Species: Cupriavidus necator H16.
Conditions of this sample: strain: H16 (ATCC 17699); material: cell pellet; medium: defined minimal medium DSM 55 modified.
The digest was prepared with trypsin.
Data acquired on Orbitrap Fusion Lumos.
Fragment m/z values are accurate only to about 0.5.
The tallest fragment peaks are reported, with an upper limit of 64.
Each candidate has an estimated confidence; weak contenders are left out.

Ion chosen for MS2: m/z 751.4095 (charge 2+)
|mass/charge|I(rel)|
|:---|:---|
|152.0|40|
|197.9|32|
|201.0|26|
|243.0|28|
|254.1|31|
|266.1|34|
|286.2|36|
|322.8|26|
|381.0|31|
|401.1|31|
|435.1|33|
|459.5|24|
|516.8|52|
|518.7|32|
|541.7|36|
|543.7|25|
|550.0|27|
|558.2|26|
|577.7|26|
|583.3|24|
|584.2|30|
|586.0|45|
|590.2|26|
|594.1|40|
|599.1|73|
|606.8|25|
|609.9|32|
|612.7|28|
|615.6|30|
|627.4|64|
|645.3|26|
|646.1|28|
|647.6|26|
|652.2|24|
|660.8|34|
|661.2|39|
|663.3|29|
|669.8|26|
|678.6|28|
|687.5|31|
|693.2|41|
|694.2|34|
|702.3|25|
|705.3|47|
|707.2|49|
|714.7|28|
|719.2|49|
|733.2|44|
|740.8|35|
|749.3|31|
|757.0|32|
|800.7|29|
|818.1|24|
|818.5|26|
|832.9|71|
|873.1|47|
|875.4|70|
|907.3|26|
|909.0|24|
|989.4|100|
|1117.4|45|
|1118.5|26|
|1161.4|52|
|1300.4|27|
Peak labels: y7 = 875.4 | y8 = 989.4 | y9 = 1117.4 | b3 = 286.2 | b6 = 627.4 | y9 13C = 1118.5
Top hit: IATVQNPYNLVNR, probability 0.90
Modifications: none
Molecular formula: C66H108N20O20
Calculated monoisotopic mass: 1500.8049 Da
Mass error: -0.3 ppm
Share of listed intensity explained: 15%
Measured neutral mass: 1500.804 Da
Stretches of unproven order: I1-T3, P7-R13